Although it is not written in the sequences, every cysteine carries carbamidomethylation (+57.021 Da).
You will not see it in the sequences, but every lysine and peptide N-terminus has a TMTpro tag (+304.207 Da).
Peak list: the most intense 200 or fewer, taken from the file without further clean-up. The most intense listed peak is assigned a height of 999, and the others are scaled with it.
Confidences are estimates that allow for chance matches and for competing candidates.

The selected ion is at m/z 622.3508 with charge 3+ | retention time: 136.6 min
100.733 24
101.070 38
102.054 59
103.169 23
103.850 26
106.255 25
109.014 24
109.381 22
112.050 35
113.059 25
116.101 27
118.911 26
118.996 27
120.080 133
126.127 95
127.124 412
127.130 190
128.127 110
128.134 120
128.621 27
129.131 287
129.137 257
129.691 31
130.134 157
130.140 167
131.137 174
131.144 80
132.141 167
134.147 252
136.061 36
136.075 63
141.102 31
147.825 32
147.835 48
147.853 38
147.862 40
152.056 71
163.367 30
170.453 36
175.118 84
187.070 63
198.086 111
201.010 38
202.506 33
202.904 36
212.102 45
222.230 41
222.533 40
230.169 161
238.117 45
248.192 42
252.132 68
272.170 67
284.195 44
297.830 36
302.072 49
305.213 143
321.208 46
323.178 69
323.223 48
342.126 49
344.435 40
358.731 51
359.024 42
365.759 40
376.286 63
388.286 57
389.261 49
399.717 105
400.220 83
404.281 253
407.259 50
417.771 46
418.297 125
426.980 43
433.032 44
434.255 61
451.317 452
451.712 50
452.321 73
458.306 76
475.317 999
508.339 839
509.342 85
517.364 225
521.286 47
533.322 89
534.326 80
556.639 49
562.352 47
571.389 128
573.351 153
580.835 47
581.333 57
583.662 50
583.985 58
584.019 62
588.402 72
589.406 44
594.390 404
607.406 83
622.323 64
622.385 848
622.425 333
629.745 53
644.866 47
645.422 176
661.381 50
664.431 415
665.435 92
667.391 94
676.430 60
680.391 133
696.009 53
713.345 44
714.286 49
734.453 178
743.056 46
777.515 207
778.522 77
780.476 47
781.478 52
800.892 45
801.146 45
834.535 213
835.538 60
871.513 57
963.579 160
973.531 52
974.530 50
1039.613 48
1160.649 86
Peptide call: LVFLGEQS(+79.97)VGK [99%]
Modified residues: phosphorylation on S8 | Monoisotopic mass: 1864.0356 Da | Intensity explained: 43% | Backbone bonds with an ion: 9 of 10 | Stretches of unproven order: Q7-S8
Peaks accounted for: immonium Q = 101.07; immonium E = 102.05; immonium F = 120.08; reporter = 126.13; reporter = 127.12; reporter = 127.13; reporter = 128.13; reporter = 128.13; reporter = 129.13; reporter = 129.14; reporter = 130.13; reporter = 130.14; reporter = 131.14; reporter = 131.14; reporter = 132.14; reporter = 134.15; cleaved tag = 305.21; b1 = 418.30; y1 = 451.32; y1 13C = 452.32; y2 = 508.34; y2 13C = 509.34; b2 = 517.36; y3 = 607.41; b3 = 664.43; b3 13C = 665.44; y4-H3PO4 = 676.43; b4 = 777.52; b4 13C = 778.52; b5 = 834.54; b5 13C = 835.54; b6 = 963.58; b8-H3PO4 = 1160.65

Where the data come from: Sample details: fraction: 1. Proteolysis was carried out with trypsin. Fragmentation was carried out by HCD.